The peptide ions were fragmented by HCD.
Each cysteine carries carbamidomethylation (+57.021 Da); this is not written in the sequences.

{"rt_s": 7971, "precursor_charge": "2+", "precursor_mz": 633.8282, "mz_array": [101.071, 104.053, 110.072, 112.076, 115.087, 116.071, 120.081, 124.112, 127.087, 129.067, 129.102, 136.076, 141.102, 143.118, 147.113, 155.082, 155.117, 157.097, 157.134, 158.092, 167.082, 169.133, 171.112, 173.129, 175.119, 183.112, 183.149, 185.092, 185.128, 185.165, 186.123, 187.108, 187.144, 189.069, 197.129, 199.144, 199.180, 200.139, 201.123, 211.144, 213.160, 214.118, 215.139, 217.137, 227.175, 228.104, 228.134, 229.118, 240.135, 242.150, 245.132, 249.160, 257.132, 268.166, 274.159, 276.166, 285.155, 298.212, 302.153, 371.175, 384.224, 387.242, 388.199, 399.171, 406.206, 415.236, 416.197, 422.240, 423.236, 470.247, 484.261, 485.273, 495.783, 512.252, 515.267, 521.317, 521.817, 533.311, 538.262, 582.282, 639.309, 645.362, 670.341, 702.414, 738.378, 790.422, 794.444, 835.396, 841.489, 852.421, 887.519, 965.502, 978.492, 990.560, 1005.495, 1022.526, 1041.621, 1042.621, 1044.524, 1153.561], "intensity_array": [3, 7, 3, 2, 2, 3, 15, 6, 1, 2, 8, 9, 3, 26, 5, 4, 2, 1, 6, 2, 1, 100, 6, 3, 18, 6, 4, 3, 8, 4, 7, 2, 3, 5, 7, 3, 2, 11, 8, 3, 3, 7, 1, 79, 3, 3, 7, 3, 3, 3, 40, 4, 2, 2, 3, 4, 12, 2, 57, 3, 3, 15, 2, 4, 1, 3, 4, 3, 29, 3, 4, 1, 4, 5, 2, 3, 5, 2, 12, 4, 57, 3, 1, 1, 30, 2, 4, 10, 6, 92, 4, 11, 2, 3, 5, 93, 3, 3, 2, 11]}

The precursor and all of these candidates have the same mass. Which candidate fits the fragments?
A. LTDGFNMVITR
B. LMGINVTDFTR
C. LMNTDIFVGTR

It's B: LMGINVTDFTR.

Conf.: 0.99
Peaks accounted for: immonium M at 104.05; immonium F at 120.08; int. GI-CO at 143.12; y1-NH3 at 158.09; int. GI at 171.11; int. VT-CO at 173.13; y1 at 175.12; int. VT-H2O at 183.11; int. NV-CO at 186.12; int. MG at 189.07; int. IN-CO at 200.14; int. VT at 201.12; int. NV at 214.12; a2 at 217.14; int. IN at 228.13; b2 at 245.13; a3 at 274.16; y2 at 276.17; int. GIN at 285.16; b3 at 302.15; int. GINV at 384.22; a4 at 387.24; y3-NH3 at 406.21; b4 at 415.24; int. MGIN at 416.20; y3 at 423.24; b5-NH3 at 512.25; y4 at 538.26; y5 at 639.31; y6 at 738.38; y7-NH3 at 835.40; y7 at 852.42; y8 at 965.50; y9-NH3 at 1005.50; y9 at 1022.53; y10 at 1153.56